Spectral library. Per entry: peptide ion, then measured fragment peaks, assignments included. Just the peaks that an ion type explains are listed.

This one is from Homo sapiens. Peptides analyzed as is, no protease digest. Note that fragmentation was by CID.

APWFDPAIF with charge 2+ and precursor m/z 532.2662
898.445=100 [b8+] / 785.361=12 [b7+] /
617.273=4 [b5+] / 562.286=1 [y5+] /
447.259=4 [y4+] / 279.170=4 [y2+] /
166.086=16 [y1+]
ID confidence: very high

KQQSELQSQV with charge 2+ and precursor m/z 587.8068
1028.509=7 [y9-H2O+] / 929.463=23 [b8+] /
918.452=7 [y8+] / 911.454=5 [b8-H2O+] /
842.435=100 [b7+] / 790.395=8 [y7+] /
714.379=46 [b6+] / 601.295=36 [b5+] /
529.267=71 [b9++] / 520.262=56 [b9-H2O++] /
472.249=8 [b4+] / 465.239=9 [b8++] /
461.236=20 [y4+] / 456.232=7 [b8-H2O++] /
443.224=8 [y4-H2O+] / 421.722=8 [b7++] /
385.219=11 [b3+] / 333.176=27 [y3+] /
316.149=13 [y3-NH3+] / 246.145=5 [y2+] /
228.133=8 [y2-H2O+] / 216.097=14 [internal QS]
ID confidence: very high